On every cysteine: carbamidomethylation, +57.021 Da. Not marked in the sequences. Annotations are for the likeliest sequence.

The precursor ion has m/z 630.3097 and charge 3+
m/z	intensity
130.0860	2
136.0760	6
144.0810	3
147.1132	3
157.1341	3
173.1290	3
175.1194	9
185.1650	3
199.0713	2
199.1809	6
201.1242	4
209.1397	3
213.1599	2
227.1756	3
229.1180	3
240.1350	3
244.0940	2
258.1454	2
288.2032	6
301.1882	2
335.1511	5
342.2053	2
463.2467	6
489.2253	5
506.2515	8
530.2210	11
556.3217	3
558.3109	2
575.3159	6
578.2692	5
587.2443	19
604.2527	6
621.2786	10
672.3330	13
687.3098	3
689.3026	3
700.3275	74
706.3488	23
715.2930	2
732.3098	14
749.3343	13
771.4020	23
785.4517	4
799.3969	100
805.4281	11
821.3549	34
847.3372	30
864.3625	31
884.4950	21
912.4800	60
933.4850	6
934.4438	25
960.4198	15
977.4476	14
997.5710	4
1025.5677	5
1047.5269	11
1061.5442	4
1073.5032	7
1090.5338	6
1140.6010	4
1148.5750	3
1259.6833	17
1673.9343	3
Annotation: 175.12: y1 +R; 335.15: y2 +C; 506.25: y3 +K(carb); 621.28: y4 +D; 749.33: y5 +Q; 864.36: y6 +D; 977.45: y7 +I; 489.23: y7++; 1090.53: y8 +L; 530.22: b4; 587.24: b5 +G; 700.33: b6 +I; 799.40: b7 +V; 912.48: b8 +L; 1025.57: b9 +I; 1140.60: b10 +D; 604.25: y4-NH3; 732.31: y5-NH3; 847.34: y6-NH3; 960.42: y7-NH3; 1073.50: y8-NH3; 672.33: a6; 771.40: a7; 884.50: a8; 997.57: a9; 185.17: internal-IV-CO; 199.18: internal-LI-CO; 201.12: internal-ID-CO; 213.16: internal-IV; 227.18: internal-LI; 229.12: internal-ID; 244.09: internal-DQ; 342.21: internal-LID
Peptide call: REEDGIVLIDQDK(carb)CR, probability 0.90
Molecular formula: C76H129N25O29S
Theoretical neutral mass: 1887.9109 Da
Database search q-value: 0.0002
Order not shown by the fragments: R1-D4

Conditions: The sample is from Enterobacter cloacae. Recorded for this sample: strain: ATCC 23355; material: cell lysate; extract: streptavidin enrichment of click-labelled proteins. The peptides come from proteins digested with trypsin. The peptides were measured on Q Exactive Plus. Note that fragments of known charge are reported as if singly charged.